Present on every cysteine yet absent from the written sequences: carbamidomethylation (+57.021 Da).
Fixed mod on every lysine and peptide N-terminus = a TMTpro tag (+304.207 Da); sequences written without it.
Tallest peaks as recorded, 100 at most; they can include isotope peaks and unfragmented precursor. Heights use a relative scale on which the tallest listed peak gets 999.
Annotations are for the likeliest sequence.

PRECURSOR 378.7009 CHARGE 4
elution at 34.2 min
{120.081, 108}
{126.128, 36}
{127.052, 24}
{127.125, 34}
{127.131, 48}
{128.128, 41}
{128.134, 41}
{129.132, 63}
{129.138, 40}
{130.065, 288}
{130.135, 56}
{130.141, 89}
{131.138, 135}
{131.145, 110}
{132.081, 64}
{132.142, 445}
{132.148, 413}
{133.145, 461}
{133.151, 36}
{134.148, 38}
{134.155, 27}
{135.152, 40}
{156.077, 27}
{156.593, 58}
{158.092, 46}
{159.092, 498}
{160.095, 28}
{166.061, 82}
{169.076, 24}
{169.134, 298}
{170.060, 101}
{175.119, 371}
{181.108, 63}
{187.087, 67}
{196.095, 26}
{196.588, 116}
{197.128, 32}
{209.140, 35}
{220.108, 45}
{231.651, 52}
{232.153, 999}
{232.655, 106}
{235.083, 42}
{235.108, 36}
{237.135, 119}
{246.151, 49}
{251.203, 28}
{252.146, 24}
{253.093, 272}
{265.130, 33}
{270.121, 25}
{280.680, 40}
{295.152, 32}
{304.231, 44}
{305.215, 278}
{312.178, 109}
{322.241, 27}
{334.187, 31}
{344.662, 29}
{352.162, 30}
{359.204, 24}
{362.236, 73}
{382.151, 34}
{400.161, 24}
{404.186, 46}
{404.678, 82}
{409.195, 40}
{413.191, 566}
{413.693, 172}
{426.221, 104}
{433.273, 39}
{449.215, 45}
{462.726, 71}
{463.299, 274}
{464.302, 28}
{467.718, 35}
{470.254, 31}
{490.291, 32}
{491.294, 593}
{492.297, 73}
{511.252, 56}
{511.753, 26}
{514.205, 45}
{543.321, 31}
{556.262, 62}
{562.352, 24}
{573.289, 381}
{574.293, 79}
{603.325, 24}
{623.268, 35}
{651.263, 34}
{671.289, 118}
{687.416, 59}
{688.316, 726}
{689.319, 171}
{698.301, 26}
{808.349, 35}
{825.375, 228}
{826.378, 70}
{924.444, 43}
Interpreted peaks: 175.12 -> y(1), 312.18 -> y(2), 156.59 -> y(2)(2+), 426.22 -> y(3), 573.29 -> y(4), 688.32 -> y(5), 344.66 -> y(5)(2+), 825.38 -> y(6), 413.19 -> y(6)(2+), 924.44 -> y(7), 462.73 -> y(7)(2+), 511.25 -> y(8)(2+), 491.29 -> b(1), 687.42 -> b(3), 470.25 -> b(5)(2+), 158.09 -> y(1)-NH3, 295.15 -> y(2)-NH3, 409.20 -> y(3)-NH3, 556.26 -> y(4)-NH3, 671.29 -> y(5)-NH3, 808.35 -> y(6)-NH3, 404.19 -> y(6)-H2O(2+), 404.68 -> y(6)-NH3(2+), 463.30 -> a(1), 169.13 -> int. PV-CO, 197.13 -> int. PV, 209.14 -> int. VH-CO, 237.14 -> int. VH, 253.09 -> int. HD, 334.19 -> int. PVH, 352.16 -> int. VHD, 400.16 -> int. HDF, 449.22 -> int. PVHD, 514.21 -> int. HDFN, 120.08 -> imm. F, 159.09 -> imm. W, 305.22 -> tag ion, 126.13 -> tag reporter, 127.13 -> tag reporter, 127.13 -> tag reporter, 128.13 -> tag reporter, 128.13 -> tag reporter, 129.13 -> tag reporter, 129.14 -> tag reporter, 130.14 -> tag reporter, 130.14 -> tag reporter, 131.14 -> tag reporter, 131.15 -> tag reporter, 132.14 -> tag reporter, 132.15 -> tag reporter, 133.15 -> tag reporter, 133.15 -> tag reporter, 134.15 -> tag reporter, 134.16 -> tag reporter, 135.15 -> tag reporter, 160.10 -> imm. W isotope, 413.69 -> y(6)(2+) isotope, 464.30 -> a(1) isotope, 492.30 -> b(1) isotope, 511.75 -> y(8)(2+) isotope, 574.29 -> y(4) isotope, 689.32 -> y(5) isotope, 826.38 -> y(6) isotope
Candidates, best first:
- WPVHDFNHR: very high
Modifications: only the fixed ones
Formula: C64[13C]7H99N19[15N]2O16
Calculated mass: 1510.7754 Da
Precursor error: -0.6 ppm
Share of listed intensity explained: 76%
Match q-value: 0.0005
Source protein: HECT-type E3 ubiquitin transferase (Herc1, E9PZP8)
Position in protein: 2093-2101
Precursor neutral mass: 1510.774 Da
Stretches of unproven order: none

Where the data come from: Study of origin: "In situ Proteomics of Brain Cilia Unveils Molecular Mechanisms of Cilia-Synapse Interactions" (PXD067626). The analysed material came from Mus musculus. The sample: extract: streptavidin-enriched biotinylated proteins; fraction: fraction 9. The peptides come from proteins digested with trypsin. Frag. method: HCD.